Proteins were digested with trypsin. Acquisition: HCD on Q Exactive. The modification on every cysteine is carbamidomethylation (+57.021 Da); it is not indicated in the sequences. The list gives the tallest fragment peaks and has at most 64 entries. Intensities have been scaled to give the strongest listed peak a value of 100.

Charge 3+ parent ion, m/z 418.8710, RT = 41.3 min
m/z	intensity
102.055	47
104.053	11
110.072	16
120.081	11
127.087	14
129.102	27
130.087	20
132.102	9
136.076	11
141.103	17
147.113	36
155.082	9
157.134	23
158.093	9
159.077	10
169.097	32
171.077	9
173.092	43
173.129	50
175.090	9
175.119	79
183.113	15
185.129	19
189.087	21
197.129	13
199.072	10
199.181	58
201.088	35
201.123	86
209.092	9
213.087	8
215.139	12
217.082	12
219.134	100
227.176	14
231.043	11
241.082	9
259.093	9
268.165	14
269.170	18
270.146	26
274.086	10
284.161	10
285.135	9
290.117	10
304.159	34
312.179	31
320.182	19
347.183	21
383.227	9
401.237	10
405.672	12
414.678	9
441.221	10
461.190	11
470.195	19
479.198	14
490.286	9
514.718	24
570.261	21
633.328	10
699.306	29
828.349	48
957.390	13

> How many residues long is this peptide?
It contains 10 residues.

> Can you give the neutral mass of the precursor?
First m/z − 1.00728, then × 3: 1253.591 Da.

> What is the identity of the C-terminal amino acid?
R, arginine.

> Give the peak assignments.
Imm-E (102.055), Imm-H (110.072), y1-NH3 (158.093), y1 (175.119), a2 (199.181), b2 (227.176), y2 (312.179), y6-H2O^2 (405.672), y6^2 (414.678), y3 (441.221), y7-H2O^2 (470.195), y7^2 (479.198), y8^2 (514.718), y4 (570.261), y5 (699.306), y6 (828.349), y7 (957.390)

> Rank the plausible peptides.
LLAEEEEEHR [very high, 99%]

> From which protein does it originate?
RING-type E3 ubiquitin transferase (RNF168, A0A8V1A2A1, Gallus gallus), residues 149 to 158.

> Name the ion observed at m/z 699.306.
m/z 699.306: y5, the last 5 residues (EEEHR), charge 1+.